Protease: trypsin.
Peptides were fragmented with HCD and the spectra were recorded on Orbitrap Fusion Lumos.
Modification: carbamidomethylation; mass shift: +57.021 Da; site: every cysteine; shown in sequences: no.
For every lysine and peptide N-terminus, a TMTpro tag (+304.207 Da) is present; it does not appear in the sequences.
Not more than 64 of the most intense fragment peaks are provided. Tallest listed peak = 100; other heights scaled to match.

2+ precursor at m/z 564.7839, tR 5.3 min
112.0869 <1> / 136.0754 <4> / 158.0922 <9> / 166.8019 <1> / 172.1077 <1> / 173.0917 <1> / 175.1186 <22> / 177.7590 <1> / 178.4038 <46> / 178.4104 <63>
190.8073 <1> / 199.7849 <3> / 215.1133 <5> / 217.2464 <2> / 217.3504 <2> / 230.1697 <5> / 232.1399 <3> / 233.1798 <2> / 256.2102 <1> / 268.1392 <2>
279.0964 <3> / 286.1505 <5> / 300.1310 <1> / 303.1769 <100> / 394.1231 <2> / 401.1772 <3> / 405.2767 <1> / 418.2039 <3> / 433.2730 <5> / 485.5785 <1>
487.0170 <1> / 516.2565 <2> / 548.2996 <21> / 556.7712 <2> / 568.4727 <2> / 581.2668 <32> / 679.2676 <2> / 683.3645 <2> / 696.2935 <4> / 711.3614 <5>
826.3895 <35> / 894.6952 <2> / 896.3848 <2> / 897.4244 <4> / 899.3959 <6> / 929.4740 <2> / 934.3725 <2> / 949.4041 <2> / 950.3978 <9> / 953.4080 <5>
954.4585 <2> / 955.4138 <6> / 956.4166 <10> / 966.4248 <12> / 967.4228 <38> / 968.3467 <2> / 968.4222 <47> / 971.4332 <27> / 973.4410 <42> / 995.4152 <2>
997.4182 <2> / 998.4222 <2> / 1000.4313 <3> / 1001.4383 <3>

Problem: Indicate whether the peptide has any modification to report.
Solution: Negative.

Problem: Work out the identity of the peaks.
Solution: 175.1186 y1 | 232.1399 y2 | 303.1769 y3 | 418.2039 y4 | 581.2668 y5 | 696.2935 y6 | 433.2730 b1 | 548.2996 b2 | 711.3614 b3 | 826.3895 b4 | 897.4244 b5 | 158.0922 y1-17 | 215.1133 y2-17 | 286.1505 y3-17 | 401.1772 y4-17 | 679.2676 y6-17 | 405.2767 a1 | 683.3645 a3 | 279.0964 int. DY | 394.1231 int. DYD | 112.0869 imm. R-17 | 136.0754 imm. Y

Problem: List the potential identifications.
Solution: QDYDAGR (0.99)

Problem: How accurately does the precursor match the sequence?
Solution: Calculated m/z 564.7839 implies an error of 0.0 ppm.